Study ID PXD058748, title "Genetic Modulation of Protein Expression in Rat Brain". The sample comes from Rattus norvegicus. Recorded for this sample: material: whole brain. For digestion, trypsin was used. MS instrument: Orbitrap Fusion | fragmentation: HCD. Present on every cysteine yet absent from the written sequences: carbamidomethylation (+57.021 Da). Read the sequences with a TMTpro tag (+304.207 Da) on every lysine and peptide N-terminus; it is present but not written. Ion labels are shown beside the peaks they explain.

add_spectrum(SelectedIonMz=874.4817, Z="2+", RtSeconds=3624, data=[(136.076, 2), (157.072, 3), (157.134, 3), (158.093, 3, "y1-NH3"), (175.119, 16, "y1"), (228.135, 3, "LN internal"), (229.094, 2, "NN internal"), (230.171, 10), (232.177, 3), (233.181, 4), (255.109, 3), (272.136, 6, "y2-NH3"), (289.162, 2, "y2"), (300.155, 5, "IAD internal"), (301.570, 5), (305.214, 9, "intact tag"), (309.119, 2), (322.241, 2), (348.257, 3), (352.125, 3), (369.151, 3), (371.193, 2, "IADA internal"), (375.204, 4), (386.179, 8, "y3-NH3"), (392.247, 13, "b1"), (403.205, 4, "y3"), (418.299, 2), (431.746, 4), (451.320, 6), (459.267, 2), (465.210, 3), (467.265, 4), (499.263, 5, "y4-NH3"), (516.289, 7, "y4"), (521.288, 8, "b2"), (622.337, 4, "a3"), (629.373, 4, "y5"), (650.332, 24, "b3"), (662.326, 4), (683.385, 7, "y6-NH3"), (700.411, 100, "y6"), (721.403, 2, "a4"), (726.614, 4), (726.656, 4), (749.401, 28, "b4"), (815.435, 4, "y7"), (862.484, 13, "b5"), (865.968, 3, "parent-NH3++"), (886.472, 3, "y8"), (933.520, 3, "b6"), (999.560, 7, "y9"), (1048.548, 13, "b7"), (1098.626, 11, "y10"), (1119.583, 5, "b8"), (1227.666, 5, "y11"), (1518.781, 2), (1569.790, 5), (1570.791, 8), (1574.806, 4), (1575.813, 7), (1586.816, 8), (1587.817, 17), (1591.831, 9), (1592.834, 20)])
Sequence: SEEVIADAILNNR
Est. probability: 99%
Other contenders: nothing close
Modifications: only the fixed ones | Elemental formula: C68[13C]7H127N19[15N]2O26 | Monoisotopic mass: 1746.9437 Da | Backbone bonds with an ion: 12 of 12 | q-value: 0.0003